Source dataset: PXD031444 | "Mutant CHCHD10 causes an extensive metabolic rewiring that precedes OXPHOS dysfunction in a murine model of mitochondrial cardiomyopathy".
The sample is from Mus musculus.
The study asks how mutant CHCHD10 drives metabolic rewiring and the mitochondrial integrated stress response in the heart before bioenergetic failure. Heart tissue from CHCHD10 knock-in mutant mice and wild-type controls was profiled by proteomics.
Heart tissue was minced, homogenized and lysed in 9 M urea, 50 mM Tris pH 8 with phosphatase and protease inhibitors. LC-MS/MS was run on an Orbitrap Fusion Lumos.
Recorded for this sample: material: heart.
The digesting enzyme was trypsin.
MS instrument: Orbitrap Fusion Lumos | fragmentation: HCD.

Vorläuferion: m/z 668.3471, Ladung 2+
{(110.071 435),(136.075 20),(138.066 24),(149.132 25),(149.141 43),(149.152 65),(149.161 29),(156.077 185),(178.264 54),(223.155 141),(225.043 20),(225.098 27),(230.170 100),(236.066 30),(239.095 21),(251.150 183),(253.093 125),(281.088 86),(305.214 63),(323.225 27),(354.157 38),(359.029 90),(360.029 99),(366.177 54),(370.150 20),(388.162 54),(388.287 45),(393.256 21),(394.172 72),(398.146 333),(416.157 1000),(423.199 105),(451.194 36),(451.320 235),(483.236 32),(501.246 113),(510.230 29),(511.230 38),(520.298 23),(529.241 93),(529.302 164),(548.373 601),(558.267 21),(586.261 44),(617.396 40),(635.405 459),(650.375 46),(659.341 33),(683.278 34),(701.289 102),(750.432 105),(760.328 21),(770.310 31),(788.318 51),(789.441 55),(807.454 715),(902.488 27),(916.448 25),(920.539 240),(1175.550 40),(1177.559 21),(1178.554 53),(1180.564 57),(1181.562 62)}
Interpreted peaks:
- 451.320: y1 +K[TMTpro]
- 548.373: y2 +P
- 635.405: y3 +S
- 750.432: y4 +D
- 807.454: y5 +G
- 920.539: y6 +L
- 529.302: y7^2+ +H
- 416.157: b3 +YDH
- 529.241: b4 +L
- 586.261: b5 +G
- 701.289: b6 +D
- 788.318: b7 +S
- 617.396: y3-H2O
- 789.441: y5-H2O
- 520.298: y7-H2O^2+
- 398.146: b3-H2O
- 511.230: b4-H2O
- 683.278: b6-H2O
- 770.310: b7-H2O
- 388.162: a3
- 501.246: a4
- 558.267: a5
- 760.328: a7
- 659.341: p-H2O^2+
- 223.155: int HL-CO
- 225.098: int DH-CO
- 251.150: int HL
- 253.093: int DH
- 366.177: int DHL
- 423.199: int DHLG
- 110.071: imm. H
- 136.075: imm. Y
- 305.214: tag ion
Match: YDHLGDSPK[TMTpro]
Posterior probability: 99%
PTMs: a TMTpro tag on K9
Formula: C53[13C]7H91N13[15N]2O19
Error: +0.4 ppm
Explained intensity: 79%
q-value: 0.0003
From protein: NADH-ubiquinone oxidoreductase 75 kDa subunit, mitochondrial (Ndufs1, Q91VD9)
Precursor neutral mass: 1334.680 Da
Order taken from the database: Y1-D2